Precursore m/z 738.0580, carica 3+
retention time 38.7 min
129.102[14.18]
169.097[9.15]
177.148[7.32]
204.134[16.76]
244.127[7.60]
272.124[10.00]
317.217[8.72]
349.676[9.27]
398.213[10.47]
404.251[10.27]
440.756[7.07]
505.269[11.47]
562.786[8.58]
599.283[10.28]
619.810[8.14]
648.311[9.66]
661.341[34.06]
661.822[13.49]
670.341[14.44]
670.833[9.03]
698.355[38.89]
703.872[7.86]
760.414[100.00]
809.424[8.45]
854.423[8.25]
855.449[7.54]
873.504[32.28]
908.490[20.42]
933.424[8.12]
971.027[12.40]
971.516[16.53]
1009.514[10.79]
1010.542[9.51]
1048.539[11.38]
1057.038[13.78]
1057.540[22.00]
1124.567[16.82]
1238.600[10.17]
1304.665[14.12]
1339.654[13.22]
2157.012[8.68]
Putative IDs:
- VD[Carbamidomethyl]GNRVPITDNTIVEQSLGK [medium, 75%]
Marked peaks:
204.134: y2+
317.217: y3+
404.251: y4+
661.341: y6+
760.414: y7+
873.504: y8+
1304.665: y12+
971.027: y18++
1057.038: y19++
272.124: b2+
599.283: b5+
698.355: b6+
349.676: b6++
398.213: b7++
908.490: b8+
505.269: b9++
1124.567: b10+
562.786: b10++
1238.600: b11+
619.810: b11++
1339.654: b12+
670.341: b12++
129.102: y1-H2O+
1048.539: y19-NH3++
661.822: b12-NH3++
244.127: a2+
1057.540: y19++ iso1

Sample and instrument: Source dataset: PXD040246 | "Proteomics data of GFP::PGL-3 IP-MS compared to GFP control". Organism of origin: Caenorhabditis elegans. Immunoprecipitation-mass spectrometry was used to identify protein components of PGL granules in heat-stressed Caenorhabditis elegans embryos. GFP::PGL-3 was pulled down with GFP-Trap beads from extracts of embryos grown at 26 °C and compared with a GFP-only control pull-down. Sample conditions: material: embryos; treatment: heat stress (26 °C); extract: GFP-Trap immunoprecipitation. The protease here was trypsin. Spectra were recorded on Orbitrap Exploris 480 using HCD fragmentation.